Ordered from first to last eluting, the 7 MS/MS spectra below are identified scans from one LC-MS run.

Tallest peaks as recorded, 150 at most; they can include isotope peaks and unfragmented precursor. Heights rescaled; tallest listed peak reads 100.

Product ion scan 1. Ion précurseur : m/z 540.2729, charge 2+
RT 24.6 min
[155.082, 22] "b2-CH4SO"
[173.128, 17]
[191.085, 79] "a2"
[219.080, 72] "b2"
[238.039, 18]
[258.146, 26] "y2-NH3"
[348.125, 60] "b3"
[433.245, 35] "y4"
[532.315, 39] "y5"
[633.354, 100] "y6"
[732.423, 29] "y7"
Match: M(+15.99)AEVTVSAQK [99%]
Protein match: Coatomer subunit beta (COP2, B8C072)
Order not fixed by the main ion series: M1-A2, S7-K10

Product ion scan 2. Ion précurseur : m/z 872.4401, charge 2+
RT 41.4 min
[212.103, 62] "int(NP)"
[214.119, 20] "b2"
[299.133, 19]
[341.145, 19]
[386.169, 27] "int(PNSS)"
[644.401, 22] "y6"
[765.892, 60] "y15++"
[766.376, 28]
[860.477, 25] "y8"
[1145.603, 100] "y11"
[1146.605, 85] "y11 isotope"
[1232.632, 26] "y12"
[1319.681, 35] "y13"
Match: VNPNSSPSTDTPTTVVK [90%]
Protein match: Ras-related protein (THAPSDRAFT_263012, B8C4I0)
Order not fixed by the main ion series: V1-N2, P3-N4, P7-T9, D10-T11, P12-K17

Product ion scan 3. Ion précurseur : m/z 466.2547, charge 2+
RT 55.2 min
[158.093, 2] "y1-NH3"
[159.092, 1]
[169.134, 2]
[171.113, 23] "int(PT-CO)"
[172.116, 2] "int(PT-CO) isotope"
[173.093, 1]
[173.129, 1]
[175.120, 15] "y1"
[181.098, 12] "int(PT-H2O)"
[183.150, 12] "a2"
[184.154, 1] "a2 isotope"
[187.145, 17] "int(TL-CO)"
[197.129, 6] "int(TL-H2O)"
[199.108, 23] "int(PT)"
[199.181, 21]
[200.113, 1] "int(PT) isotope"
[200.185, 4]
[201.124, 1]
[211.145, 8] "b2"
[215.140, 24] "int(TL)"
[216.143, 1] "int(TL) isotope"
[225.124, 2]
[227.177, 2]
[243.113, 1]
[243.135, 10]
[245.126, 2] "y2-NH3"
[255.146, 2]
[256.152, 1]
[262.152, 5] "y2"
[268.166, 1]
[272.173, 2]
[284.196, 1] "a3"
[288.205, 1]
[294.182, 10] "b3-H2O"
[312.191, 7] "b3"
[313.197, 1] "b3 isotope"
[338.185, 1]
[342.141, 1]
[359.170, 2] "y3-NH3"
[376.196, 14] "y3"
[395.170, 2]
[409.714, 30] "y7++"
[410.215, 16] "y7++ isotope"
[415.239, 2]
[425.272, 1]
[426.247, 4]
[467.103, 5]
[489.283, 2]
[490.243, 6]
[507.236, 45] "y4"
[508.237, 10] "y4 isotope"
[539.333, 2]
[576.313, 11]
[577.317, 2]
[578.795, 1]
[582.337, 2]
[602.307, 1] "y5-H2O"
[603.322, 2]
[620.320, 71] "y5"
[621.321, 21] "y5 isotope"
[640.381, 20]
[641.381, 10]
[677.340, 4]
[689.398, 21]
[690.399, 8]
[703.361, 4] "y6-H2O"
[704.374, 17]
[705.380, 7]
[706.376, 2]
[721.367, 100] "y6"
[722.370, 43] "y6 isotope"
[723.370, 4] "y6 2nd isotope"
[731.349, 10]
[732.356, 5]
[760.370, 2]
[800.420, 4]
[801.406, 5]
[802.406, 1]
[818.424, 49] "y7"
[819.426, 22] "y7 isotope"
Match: IPTLMNSR [99%]
Protein match: Solute-binding protein family 5 domain-containing protein (THAPSDRAFT_bd938, B8LEL7)
Order not fixed by the main ion series: none

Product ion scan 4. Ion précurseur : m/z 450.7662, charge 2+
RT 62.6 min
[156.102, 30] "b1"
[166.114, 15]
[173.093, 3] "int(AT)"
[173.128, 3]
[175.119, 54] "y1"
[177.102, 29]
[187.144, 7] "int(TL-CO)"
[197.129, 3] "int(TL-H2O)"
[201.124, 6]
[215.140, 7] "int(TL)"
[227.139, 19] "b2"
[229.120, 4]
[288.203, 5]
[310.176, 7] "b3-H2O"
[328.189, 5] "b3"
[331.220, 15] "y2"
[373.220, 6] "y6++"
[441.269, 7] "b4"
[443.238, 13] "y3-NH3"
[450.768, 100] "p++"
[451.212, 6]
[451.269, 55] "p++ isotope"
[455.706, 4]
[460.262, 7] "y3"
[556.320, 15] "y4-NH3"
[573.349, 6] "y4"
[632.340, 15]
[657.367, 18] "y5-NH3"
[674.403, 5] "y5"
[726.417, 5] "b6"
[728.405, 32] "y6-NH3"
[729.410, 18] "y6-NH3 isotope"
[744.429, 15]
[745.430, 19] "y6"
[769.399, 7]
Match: (+42.01)-IATLERR [98%]
Order not fixed by the main ion series: none

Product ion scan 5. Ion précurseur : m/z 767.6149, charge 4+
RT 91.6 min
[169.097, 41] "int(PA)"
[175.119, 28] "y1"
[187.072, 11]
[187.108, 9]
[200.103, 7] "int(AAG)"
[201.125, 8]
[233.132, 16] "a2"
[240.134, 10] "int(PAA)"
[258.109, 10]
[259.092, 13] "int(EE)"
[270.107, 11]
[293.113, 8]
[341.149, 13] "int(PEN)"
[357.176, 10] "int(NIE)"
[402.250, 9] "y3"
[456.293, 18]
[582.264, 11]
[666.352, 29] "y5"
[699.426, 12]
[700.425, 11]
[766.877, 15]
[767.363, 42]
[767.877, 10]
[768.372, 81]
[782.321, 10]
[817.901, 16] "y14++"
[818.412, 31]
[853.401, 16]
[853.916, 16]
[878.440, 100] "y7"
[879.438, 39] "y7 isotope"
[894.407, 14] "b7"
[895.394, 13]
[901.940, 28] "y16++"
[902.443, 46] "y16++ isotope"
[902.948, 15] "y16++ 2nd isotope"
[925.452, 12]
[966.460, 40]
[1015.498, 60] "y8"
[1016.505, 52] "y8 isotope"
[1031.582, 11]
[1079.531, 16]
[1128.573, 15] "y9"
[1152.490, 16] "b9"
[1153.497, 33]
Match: YPENYNIEELPAAGQSYIHPDTYVQR [90%]
Protein match: Chitin-binding type-1 domain-containing protein (THAPS_12594, B5YLV4)
Order not fixed by the main ion series: Y1-I7, P11-A12, A13-Y17, P20-D21, T22-Y23, V24-Q25

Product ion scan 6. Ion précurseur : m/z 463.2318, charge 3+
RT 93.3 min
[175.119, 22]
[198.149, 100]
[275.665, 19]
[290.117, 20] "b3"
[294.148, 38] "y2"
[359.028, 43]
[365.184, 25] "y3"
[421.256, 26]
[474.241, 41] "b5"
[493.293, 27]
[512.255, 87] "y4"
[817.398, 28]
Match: AAM(+15.99)IAMASLFAM(+15.99)K [90%]
Order not fixed by the main ion series: A1-M3, I4-A5, M6-L9, M12-K13

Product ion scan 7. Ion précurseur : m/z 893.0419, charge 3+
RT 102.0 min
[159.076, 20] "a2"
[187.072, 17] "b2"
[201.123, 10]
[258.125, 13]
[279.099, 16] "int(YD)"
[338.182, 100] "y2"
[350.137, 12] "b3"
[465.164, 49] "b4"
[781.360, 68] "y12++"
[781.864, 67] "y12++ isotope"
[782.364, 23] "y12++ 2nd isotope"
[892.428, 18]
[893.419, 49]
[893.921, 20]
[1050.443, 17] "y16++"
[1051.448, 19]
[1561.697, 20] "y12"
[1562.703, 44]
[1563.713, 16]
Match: DAYDIFM(+15.99)EDPGFKDYC(+57.02)QLDYR [90%]
Protein match: SSD domain-containing protein (THAPSDRAFT_21161, B8BTM9)
Order not fixed by the main ion series: D1-A2, F6-D9, P10-D19, Y20-R21

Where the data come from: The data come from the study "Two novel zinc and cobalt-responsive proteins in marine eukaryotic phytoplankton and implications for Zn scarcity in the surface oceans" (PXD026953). Sample details: organism: Thalassiosira pseudonana; strain: CCMP1335; material: whole cells; treatment: cobalt added (no zinc); time: log phase; medium: EDTA-buffered trace metal seawater medium. Peptides were generated by digestion with trypsin. Data were collected on Q Exactive.